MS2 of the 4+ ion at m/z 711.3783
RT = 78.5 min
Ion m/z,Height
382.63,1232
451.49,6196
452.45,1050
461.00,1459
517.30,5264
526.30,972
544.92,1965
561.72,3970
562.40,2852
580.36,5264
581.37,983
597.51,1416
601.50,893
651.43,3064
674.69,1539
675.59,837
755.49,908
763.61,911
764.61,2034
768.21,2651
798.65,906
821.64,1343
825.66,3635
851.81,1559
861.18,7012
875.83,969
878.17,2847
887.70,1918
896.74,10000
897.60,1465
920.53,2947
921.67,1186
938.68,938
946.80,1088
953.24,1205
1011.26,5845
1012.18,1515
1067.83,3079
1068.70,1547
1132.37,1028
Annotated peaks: 451.49 = y1; 601.50 = y7(2+); 768.21 = y10(2+); 825.66 = y11(2+); 861.18 = y12(2+); 896.74 = y13(2+); 953.24 = y14(2+); 755.49 = y18(3+); 651.43 = b4; 764.61 = b5; 938.68 = b7; 597.51 = b10(2+); 821.64 = b14(2+); 878.17 = b15(2+); 946.80 = b16(2+); 1011.26 = b17(2+); 1067.83 = b18(2+); 887.70 = y13-H2O(2+); 920.53 = b7-H2O; 544.92 = y6(2+) or y11-H2O(3+); 562.40 = b3-H2O or y2-H2O; 580.36 = y2 or b3; 1132.37 = y18(2+) or b19(2+); 452.45 = y1 M+1; 921.67 = b7-H2O M+1
Peptide: [+304.2054]-SSTAISSIAADGEFLHELEEK[+304.2054]
Conf.: 99%
Alternative assignments: nothing close
Modified residues: an iTRAQ 8-plex tag on the N-terminus and an iTRAQ 8-plex tag on K21 | Elemental formula: C110[13C]14H200N30[15N]2O43 | Mass error: -0.6 ppm | Explained intensity: 74% | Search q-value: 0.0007 | Protein match: Nuclear pore complex protein Nup155 (Nup155, P37199) | Residues: 1126-1146 | Measured neutral mass: 2841.484 Da

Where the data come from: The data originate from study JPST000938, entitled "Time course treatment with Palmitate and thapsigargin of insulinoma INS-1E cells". Sample source (organism): Rattus rattus. Sample conditions: material: INS-1E insulinoma cells; strain: INS-1E. Enzyme used for proteolysis: trypsin. Run on LTQ Orbitrap Velos, fragmented with CID. Fragment tolerance: 0.5 m/z.